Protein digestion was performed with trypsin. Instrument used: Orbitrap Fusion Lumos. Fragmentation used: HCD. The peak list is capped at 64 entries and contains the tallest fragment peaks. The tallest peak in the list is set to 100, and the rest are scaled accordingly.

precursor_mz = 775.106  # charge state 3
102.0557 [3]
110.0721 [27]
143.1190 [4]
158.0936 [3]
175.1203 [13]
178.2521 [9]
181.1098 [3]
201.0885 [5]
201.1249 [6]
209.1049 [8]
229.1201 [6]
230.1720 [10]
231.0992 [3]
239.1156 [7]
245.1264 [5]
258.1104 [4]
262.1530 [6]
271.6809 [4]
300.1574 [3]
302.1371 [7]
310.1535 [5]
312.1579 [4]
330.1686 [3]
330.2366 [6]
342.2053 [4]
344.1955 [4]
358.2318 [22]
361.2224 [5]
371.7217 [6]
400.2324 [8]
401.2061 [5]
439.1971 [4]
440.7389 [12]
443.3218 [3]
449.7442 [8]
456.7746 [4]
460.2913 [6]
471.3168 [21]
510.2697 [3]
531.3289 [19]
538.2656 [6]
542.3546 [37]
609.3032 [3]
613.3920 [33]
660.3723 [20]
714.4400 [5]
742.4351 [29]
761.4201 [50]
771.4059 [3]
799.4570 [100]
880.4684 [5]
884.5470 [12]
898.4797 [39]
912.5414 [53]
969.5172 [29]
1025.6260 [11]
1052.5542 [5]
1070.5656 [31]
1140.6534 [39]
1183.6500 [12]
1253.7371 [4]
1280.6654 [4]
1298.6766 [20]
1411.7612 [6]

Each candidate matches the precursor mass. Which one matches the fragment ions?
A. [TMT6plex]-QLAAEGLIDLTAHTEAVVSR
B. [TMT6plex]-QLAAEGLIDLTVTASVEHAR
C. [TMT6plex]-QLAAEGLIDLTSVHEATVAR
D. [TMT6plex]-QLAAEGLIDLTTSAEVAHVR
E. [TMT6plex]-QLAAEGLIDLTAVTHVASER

Option A.

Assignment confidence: very high, 99%
Peak assignments: 175.1203 = y1, 262.1530 = y2, 361.2224 = y3, 460.2913 = y4, 531.3289 = y5, 660.3723 = y6, 761.4201 = y7, 898.4797 = y8, 449.7442 = y8(2+), 969.5172 = y9, 1070.5656 = y10, 1183.6500 = y11, 1298.6766 = y12, 1411.7612 = y13, 358.2318 = b1, 471.3168 = b2, 542.3546 = b3, 613.3920 = b4, 742.4351 = b5, 799.4570 = b6, 912.5414 = b7, 1025.6260 = b8, 1140.6534 = b9, 1253.7371 = b10, 158.0936 = y1-17, 245.1264 = y2-17, 344.1955 = y3-17, 880.4684 = y8-18, 440.7389 = y8-18(2+), 1052.5542 = y10-18, 1280.6654 = y12-18, 330.2366 = a1, 443.3218 = a2, 714.4400 = a5, 884.5470 = a7, 181.1098 = int AH-28, 201.0885 = int AE, 201.1249 = int ID-28, 209.1049 = int AH, 229.1201 = int ID, 231.0992 = int TE, 239.1156 = int HT, 258.1104 = int AEG, 300.1574 = int EGL, 302.1371 = int TEA, 310.1535 = int TAH, 312.1579 = int DLT-18, 330.1686 = int DLT, 342.2053 = int LID, 401.2061 = int DLTA, 439.1971 = int AHTE, 102.0557 = E immonium, 110.0721 = H immonium, 230.1720 = whole tag